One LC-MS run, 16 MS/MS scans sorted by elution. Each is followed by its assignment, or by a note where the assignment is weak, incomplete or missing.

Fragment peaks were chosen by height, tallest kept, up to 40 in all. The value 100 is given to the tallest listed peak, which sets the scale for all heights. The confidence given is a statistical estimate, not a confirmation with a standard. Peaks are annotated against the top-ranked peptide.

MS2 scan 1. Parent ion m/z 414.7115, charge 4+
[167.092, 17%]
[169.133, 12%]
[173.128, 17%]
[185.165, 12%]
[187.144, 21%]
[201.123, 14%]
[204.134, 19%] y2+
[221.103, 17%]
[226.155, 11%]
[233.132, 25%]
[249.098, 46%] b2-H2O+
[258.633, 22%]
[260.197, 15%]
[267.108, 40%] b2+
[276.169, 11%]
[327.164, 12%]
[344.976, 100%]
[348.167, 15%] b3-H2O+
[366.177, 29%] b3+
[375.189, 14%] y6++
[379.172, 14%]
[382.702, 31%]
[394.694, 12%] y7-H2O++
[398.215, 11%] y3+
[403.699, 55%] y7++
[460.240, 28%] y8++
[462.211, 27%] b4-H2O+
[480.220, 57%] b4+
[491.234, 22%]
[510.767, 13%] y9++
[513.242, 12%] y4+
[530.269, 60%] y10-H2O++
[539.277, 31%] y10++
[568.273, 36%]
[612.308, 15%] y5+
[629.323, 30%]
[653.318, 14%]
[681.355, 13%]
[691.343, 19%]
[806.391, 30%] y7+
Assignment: EHVNVGTIGHVDH[+57.0215]GK, probability 0.70

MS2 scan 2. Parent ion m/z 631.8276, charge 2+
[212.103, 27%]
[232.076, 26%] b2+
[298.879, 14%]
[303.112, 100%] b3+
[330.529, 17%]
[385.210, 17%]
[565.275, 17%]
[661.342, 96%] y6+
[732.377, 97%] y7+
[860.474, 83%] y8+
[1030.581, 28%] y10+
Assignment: AC[+57.0215]AVKAPGFGQR as its M+1 isotope, probability 0.90
Chemical formula: C54H88N18O15S

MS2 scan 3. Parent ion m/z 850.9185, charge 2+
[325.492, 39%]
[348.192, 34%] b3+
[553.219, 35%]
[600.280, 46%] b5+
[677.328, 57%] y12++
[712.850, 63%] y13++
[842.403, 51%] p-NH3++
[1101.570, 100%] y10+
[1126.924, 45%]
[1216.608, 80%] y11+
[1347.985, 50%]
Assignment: YLAHN[+0.9840]GEINTIQGNR, probability 0.90
Chemical formula: C72H113N23O25

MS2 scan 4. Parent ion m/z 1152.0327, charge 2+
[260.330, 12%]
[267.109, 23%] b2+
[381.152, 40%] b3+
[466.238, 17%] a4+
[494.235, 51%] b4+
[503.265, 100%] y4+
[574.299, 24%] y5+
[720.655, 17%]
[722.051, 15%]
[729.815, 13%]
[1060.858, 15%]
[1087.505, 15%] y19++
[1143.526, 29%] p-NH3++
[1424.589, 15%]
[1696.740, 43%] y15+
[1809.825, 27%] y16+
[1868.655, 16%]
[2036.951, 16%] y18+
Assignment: EHNIISNASC[+71.0371]TTNC[+57.0215]LAPC[+57.0215]VK, probability 0.35

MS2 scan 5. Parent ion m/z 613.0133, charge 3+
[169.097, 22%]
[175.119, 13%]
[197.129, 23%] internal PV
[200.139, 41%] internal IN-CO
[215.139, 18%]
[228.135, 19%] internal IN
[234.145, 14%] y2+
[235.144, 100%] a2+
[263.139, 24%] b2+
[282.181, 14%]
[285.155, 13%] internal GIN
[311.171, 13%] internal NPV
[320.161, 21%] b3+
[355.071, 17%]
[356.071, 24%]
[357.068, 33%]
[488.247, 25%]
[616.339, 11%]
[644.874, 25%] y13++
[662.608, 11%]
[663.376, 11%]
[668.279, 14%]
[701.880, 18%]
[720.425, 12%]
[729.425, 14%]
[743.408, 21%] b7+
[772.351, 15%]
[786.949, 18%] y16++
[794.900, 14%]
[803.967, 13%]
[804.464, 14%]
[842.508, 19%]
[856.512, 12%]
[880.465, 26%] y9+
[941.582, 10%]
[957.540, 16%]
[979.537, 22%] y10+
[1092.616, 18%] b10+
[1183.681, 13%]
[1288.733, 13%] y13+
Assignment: YVGINPVIVHGGGPQISK as its M+2 isotope, probability 0.99
Chemical formula: C84H135N23O23

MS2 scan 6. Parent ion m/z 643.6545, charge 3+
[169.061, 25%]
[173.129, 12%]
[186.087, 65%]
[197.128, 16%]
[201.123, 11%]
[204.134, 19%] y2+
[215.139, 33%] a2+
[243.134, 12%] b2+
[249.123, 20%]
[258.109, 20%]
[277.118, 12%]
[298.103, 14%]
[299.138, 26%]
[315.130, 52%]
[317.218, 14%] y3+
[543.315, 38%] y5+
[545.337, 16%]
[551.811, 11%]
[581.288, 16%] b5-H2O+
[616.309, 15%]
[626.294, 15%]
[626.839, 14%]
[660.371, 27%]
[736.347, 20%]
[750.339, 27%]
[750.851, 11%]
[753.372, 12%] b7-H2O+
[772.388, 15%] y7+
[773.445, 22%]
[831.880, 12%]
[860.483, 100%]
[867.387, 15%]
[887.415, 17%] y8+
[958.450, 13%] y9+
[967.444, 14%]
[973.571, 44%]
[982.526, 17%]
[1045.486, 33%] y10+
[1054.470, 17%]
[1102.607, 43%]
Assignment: EIEQVATISAN[+0.9840]NDPEIGK, probability 0.85
Chemical formula: C81H133N21O33

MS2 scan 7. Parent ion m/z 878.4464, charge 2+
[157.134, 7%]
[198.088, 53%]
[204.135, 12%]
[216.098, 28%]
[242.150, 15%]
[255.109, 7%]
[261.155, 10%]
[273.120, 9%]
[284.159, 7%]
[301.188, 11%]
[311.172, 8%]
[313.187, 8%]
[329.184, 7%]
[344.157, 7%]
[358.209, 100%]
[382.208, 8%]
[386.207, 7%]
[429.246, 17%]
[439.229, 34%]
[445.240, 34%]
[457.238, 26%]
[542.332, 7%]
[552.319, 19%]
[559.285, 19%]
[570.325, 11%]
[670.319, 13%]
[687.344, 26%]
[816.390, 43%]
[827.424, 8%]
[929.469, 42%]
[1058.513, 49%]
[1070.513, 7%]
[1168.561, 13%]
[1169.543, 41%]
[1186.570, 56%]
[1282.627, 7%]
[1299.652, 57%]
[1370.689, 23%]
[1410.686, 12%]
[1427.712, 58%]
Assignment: unknown

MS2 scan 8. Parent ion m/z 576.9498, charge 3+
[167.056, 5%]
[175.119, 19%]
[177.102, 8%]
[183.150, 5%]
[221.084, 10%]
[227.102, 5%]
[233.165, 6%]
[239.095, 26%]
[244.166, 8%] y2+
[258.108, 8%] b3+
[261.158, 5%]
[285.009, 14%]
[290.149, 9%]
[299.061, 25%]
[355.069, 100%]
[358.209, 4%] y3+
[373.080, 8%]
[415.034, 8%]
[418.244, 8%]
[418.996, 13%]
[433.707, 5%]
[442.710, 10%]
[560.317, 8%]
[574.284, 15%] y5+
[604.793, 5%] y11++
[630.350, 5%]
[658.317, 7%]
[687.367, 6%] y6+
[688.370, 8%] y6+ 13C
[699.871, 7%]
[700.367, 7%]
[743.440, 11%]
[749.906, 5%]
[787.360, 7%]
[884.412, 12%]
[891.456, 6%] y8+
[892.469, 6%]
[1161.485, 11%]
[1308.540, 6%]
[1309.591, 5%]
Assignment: ADAVYPGYGFLSENPK as its M+1 isotope, probability 0.90
Chemical formula: C80H114N18O25

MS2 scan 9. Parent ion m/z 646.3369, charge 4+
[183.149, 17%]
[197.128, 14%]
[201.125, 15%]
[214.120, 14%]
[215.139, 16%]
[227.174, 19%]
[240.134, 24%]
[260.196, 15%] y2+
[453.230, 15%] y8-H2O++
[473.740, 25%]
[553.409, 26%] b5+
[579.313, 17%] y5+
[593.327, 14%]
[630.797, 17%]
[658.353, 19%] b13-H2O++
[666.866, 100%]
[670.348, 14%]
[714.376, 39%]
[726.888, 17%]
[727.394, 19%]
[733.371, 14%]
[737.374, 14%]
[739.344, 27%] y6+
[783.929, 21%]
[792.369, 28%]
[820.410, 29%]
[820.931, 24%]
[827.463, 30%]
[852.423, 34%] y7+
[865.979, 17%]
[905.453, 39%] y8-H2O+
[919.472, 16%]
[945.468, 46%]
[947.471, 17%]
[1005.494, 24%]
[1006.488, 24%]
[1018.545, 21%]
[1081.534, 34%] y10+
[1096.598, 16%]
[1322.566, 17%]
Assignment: KVVLIPDSAHGTN[+0.9840]PASAAIC[+57.0215]GFDIK, probability 0.60; or KVVLIPDSAHGTNPASAAIC[+57.0215]GFDIK as its M+1 isotope, probability 0.30
The extra dalton could be deamidation or an isotope peak.

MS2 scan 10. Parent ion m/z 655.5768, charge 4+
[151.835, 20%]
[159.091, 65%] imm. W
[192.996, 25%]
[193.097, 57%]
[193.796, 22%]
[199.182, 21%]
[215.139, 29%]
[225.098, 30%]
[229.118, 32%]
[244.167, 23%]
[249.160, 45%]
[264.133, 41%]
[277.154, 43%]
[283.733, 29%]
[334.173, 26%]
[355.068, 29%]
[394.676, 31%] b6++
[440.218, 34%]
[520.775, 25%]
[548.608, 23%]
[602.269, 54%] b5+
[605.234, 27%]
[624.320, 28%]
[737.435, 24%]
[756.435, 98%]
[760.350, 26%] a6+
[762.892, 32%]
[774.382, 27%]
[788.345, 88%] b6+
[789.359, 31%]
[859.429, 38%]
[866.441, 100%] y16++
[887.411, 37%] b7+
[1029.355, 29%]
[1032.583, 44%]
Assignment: GREC[+57.0215]VWVPGFDHAGIATQYVVEK as its M+1 isotope, probability 0.60

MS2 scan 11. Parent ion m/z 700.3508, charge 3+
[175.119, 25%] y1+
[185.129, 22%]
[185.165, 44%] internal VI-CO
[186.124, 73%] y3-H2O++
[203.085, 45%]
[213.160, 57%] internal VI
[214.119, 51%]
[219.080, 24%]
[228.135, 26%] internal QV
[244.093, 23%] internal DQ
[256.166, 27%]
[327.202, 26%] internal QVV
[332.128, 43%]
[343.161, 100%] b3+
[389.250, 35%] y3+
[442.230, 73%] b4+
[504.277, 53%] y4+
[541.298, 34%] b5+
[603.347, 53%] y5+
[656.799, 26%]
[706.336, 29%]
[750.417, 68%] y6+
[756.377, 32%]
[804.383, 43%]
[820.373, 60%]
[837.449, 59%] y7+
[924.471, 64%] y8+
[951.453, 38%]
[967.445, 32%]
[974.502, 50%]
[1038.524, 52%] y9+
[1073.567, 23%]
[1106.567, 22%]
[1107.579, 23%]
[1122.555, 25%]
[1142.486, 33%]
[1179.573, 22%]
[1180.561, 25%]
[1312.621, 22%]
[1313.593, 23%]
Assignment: VDQVVIGSC[+57.0215]TNSSFVDLTR as its M+2 isotope, probability 0.99
Chemical formula: C88H145N25O32S

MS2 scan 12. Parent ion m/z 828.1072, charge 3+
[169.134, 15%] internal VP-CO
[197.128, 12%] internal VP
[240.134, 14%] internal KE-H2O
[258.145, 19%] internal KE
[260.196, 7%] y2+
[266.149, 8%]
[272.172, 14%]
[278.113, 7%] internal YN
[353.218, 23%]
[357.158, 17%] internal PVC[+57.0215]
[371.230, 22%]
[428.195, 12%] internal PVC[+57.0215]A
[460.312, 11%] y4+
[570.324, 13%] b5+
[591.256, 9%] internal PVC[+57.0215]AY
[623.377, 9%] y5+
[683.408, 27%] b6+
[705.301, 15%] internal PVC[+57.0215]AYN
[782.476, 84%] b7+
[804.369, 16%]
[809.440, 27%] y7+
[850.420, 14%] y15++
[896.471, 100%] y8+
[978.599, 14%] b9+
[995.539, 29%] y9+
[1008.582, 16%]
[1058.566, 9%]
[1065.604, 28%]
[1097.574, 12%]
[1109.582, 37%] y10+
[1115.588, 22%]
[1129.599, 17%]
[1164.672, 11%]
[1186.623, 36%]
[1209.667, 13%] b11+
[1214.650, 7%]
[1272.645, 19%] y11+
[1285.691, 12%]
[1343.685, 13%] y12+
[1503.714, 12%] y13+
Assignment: VKENVLVPVC[+57.0215]AYNVSGEYSLIK as its M+1 isotope, probability 0.99
Chemical formula: C112H181N27O34S

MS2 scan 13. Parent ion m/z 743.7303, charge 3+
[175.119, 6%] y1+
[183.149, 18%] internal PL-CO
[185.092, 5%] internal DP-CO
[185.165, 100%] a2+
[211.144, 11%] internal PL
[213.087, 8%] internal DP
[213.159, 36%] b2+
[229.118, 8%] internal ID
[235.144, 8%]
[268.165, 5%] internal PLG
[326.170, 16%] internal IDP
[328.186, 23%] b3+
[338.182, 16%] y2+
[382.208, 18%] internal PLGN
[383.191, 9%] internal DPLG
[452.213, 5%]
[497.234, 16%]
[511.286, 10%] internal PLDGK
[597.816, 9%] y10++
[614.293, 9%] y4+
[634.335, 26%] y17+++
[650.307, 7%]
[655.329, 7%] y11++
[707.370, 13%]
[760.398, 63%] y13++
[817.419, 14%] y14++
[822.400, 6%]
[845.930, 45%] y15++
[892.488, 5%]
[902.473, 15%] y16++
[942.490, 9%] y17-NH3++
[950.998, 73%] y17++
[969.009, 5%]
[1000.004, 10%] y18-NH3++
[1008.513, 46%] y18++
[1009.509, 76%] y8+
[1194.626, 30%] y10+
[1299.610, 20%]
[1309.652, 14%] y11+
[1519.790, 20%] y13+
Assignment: VIDPLGNPLDGKGPIQFEYR as its M+1 isotope, probability 0.99
Chemical formula: C102H158N26O30

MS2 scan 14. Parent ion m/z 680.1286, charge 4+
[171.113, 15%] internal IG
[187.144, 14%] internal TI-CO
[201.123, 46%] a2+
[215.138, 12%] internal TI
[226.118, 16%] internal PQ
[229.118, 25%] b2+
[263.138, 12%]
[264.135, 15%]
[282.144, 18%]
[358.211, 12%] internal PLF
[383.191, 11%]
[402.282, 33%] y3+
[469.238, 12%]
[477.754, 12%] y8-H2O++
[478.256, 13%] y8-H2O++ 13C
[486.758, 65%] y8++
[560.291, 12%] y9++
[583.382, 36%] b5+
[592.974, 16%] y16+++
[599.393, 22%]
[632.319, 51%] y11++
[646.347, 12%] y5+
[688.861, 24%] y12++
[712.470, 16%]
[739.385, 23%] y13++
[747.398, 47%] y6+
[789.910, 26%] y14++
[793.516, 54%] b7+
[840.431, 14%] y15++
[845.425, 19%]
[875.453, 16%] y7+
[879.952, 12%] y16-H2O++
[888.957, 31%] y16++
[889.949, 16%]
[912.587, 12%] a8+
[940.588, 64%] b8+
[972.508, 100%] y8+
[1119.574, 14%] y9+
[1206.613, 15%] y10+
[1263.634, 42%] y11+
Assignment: DILKLPLFPTTTIGSFPQTEDVRK as its M+1 isotope, probability 0.99
Chemical formula: C125H202N30O37

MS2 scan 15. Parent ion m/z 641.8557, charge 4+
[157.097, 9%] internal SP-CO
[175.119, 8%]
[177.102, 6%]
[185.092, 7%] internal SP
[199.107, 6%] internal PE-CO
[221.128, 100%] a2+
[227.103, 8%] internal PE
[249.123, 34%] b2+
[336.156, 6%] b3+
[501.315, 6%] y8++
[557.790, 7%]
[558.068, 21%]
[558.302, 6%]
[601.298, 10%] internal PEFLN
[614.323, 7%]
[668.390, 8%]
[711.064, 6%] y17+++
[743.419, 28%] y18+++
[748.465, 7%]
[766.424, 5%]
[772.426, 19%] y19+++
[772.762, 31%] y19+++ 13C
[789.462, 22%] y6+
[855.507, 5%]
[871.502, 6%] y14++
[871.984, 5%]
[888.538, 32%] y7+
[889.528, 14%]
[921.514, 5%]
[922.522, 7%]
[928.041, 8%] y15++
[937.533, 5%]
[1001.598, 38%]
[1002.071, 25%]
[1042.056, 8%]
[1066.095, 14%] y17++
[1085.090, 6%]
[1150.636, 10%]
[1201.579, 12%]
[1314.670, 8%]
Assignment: TFSPEFLNRLDEIIVFRPLEK as its M+1 isotope, probability 0.90
Chemical formula: C120H187N29O33

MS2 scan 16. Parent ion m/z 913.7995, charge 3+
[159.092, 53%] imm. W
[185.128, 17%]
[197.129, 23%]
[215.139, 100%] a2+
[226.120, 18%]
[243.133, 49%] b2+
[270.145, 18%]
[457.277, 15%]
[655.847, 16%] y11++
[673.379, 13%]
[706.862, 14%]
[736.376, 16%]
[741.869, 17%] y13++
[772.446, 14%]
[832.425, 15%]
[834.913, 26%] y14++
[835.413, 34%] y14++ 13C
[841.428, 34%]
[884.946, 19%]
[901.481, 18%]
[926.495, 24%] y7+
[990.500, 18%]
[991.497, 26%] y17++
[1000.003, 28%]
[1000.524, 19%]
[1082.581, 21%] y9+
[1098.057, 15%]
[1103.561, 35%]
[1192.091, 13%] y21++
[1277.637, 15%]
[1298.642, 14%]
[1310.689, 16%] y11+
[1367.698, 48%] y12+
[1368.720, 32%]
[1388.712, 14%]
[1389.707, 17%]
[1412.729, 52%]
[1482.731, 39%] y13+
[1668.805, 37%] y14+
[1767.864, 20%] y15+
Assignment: EIISDAQTIVWN[+0.9840]GPMGVFEIDKFK as its M+1 isotope, probability 0.85
Chemical formula: C126H192N28O38S

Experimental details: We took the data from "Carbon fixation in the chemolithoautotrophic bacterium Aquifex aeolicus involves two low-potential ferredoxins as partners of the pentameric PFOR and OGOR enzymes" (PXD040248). Organism of origin: Aquifex aeolicus. Digestion enzyme: trypsin. Measured on Q Exactive (HCD).